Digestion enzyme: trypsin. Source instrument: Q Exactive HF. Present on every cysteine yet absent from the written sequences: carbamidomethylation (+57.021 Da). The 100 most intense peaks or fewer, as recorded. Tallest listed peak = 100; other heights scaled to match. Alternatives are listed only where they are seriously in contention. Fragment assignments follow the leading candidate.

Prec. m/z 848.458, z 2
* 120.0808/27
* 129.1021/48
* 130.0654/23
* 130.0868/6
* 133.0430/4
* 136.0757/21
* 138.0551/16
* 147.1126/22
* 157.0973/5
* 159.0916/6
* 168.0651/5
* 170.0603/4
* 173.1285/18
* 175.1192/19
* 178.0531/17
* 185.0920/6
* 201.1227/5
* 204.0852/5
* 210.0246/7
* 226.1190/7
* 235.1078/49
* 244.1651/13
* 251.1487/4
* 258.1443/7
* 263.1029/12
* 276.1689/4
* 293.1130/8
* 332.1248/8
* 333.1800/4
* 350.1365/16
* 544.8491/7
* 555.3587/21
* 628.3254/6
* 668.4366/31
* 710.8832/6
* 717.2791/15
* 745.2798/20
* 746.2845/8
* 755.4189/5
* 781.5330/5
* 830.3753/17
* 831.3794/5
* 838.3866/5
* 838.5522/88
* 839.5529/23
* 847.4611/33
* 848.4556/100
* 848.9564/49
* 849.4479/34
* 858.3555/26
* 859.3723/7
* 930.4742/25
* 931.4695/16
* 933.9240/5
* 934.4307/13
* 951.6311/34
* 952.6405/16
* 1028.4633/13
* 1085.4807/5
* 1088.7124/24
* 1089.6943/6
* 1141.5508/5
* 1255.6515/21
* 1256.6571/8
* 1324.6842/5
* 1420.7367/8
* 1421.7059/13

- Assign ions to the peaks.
  136.08 [imm Y]; 175.12 [y1]; 251.15 [internal-HL]; 293.11 [internal-EY]; 332.12 [b3-H2O]; 350.14 [b3]; 544.85 [y10++]; 555.36 [y5]; 668.44 [y6]; 717.28 [a6]; 745.28 [b6]; 746.28 [b6 isotope]; 755.42 [y13++]; 781.53 [y7]; 838.55 [y8]; 839.55 [y8 isotope]; 848.46 [precursor++]; 848.96 [precursor++ isotope]; 858.36 [b7]; 951.63 [y9]; 952.64 [y9 isotope]; 1028.46 [b9]; 1088.71 [y10]; 1141.55 [b10]

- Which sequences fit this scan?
  1. GEYEEHLGILGPIIR 0.99

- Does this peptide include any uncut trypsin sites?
  There are none.

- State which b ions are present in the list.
  b3, b6, b7, b9 and b10.